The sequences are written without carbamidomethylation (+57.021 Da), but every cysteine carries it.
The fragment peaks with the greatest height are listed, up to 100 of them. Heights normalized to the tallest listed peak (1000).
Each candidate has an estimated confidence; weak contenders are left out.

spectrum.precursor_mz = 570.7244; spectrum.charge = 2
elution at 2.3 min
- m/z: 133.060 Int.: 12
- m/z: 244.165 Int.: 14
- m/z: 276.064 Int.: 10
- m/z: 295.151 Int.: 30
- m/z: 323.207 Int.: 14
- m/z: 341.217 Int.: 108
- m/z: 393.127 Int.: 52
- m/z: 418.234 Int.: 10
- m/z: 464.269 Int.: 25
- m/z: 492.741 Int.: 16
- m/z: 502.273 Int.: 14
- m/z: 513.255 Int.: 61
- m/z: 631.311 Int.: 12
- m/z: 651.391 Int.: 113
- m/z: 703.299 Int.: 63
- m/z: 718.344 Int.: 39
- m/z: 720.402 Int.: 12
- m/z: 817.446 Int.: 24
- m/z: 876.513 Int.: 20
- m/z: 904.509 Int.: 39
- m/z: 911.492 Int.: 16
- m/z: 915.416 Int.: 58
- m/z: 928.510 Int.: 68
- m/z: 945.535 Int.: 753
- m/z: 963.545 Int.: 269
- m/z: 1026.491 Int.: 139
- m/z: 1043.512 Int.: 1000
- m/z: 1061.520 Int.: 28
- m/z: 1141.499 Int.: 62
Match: DCM(+15.99)SEQQAR (prob. 90%)
Modifications: oxidation on M3; Error: +0.6 ppm; Intensity explained: 2%; Measured neutral mass: 1139.434 Da; Residues whose order the peaks leave open: D1-C2, Q6-R9
Annotation:
y4 502.273
y5 631.311
y6 718.344
b2 276.064

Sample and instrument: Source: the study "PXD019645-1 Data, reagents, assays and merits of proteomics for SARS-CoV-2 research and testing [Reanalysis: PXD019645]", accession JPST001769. Digested with trypsin. Instrument = Orbitrap Fusion Lumos.